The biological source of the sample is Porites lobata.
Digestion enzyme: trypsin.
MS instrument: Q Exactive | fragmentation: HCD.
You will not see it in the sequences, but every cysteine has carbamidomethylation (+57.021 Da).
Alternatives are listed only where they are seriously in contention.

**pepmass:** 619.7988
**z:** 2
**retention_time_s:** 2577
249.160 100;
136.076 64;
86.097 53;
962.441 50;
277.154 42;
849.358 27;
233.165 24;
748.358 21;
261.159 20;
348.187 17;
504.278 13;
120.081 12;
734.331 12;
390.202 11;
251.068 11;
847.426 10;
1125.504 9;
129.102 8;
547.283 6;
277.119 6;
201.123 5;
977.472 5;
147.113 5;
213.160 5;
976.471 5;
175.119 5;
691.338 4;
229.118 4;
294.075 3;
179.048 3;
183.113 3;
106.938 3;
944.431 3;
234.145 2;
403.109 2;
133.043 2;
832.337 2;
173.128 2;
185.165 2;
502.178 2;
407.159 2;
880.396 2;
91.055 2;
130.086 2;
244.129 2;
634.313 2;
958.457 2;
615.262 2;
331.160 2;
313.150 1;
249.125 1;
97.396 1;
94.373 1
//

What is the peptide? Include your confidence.
LYLDDDGVSNK [near certain, 99%]

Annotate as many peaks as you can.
{"immonium L/I": 86.097, "y1-H2O": 129.102, "y1-NH3": 130.086, "immonium Y": 136.076, "y1": 147.113, "internal LD-CO": 201.123, "internal LD": 229.118, "y2-NH3": 244.129, "a2": 249.160, "b2": 277.154, "y3-NH3": 331.160, "y3": 348.187, "internal DDDG": 403.109, "y5": 504.278, "y7": 734.331, "y8-NH3": 832.337, "y8": 849.358, "y9-H2O": 944.431, "y9": 962.441, "y10": 1125.504}

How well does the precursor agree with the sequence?
The m/z calculates to 619.7986, so the error is +0.3 ppm.

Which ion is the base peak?
m/z 249.160 is assigned as a2, that is, the first 2 residues (LY), charge 1+, minus CO.

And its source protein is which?
Alpha-glucosidase (PLOB_00004535, A0ABN8N9R5), residues 833 to 843.